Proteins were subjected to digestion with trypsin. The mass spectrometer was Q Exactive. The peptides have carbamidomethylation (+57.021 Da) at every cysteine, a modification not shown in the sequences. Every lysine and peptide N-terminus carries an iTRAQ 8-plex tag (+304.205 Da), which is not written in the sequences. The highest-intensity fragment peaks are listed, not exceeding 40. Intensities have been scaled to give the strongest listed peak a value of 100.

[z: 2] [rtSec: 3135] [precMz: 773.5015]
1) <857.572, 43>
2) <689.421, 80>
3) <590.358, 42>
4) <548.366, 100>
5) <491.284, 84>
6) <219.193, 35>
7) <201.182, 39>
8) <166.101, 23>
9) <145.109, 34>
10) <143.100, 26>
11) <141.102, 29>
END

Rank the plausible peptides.
WVVPVLPK, 95%

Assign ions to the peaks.
548.37 y_2
857.57 y_5
491.28 b_1
590.36 b_2
689.42 b_3